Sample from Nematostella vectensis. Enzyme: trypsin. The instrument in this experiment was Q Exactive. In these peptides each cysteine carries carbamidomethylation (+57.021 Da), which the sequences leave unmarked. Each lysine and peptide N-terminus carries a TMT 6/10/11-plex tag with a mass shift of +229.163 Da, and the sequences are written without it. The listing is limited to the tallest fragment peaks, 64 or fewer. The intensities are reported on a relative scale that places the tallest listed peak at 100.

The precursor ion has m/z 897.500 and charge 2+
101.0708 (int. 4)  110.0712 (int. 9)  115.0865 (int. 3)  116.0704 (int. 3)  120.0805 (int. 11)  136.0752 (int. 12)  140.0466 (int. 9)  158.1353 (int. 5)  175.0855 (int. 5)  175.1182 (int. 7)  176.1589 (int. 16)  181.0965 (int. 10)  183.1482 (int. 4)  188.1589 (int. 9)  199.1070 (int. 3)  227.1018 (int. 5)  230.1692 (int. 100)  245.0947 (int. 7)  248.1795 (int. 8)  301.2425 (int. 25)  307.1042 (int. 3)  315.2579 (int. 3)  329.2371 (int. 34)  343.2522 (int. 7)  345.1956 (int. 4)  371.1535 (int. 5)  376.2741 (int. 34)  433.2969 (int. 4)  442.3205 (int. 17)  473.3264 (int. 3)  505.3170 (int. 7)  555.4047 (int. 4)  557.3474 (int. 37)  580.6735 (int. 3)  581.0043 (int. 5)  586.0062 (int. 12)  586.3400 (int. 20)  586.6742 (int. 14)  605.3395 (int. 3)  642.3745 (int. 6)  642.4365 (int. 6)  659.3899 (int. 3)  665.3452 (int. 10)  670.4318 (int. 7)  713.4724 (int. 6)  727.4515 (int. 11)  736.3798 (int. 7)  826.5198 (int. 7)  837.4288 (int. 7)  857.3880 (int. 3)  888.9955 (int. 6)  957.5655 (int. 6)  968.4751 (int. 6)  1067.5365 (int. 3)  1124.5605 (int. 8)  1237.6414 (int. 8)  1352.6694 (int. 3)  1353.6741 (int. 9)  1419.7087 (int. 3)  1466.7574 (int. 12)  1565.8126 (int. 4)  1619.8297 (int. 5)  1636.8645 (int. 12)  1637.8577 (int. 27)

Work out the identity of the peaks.
y1 +K	376.2741
y2 +E	505.3170
y3 +C	665.3452
y4 +A	736.3798
y5 +T	837.4288
y6 +M	968.4751
y7 +V	1067.5365
y8 +G	1124.5605
y9 +L	1237.6414
y10 +D	1352.6694
b1 +V	329.2371
b2 +I	442.3205
b3 +D	557.3474
b4 +L	670.4318
b5 +G	727.4515
b6 +V	826.5198
b7 +M	957.5655
a1	301.2425
a4	642.4365
tag ion	230.1692

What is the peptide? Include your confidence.
VIDLGVMTACEK, probability 99%

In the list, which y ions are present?
y1, y2, y3, y4, y5, y6, y7, y8, y9 and y10.